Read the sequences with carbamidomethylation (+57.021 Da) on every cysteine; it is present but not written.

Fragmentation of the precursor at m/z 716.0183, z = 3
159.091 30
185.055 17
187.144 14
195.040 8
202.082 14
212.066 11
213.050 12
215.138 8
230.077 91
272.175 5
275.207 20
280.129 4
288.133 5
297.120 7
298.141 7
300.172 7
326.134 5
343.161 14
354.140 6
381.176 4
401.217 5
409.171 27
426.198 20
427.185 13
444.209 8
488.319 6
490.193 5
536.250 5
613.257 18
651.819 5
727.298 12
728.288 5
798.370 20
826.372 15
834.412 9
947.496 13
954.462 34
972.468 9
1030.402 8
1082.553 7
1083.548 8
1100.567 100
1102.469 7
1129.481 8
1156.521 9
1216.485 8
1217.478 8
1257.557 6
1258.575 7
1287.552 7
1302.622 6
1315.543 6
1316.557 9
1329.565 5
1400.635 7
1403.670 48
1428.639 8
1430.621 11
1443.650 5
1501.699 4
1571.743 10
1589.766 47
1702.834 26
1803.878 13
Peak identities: {"159.091": "W immonium", "187.144": "LT-CO internal", "202.082": "a2", "212.066": "b2-H2O", "213.050": "b2-NH3", "215.138": "LT internal", "230.077": "b2", "272.175": "LW-CO internal", "275.207": "y2", "288.133": "WT internal", "300.172": "LW internal", "326.134": "b3-NH3", "343.161": "b3", "401.217": "TLW internal", "426.198": "b4-H2O", "427.185": "b4-NH3", "444.209": "b4", "488.319": "y4", "490.193": "WTSD internal", "613.257": "PERDD internal", "651.819": "y11²⁺", "727.298": "PERDDN internal", "1082.553": "y9-H2O", "1083.548": "y9-NH3", "1100.567": "y9", "1302.622": "y11", "1403.670": "y12", "1571.743": "y13-H2O", "1589.766": "y13", "1702.834": "y14", "1803.878": "y15"}
Best match: DNLTLWTSDPERDDNVKK 99%
Formula: C91H144N26O34; Theoretical neutral mass: 2145.0338 Da; Matched intensity: 65%; Backbone bonds with an ion: 9 of 17; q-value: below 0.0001; Source protein: 14-3-3 epsilon (Q9U491); Residues: 226-243; Species: Schistosoma mansoni; Precursor neutral mass: 2145.033 Da; Order taken from the database: D1-N2, S8-D9, P10-D14, N15-V16

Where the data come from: Sample from Schistosoma mansoni. The sample: material: male posterior third (back end); time: adult, 45 days after mouse infection; sex: male. The enzyme used for digestion was trypsin.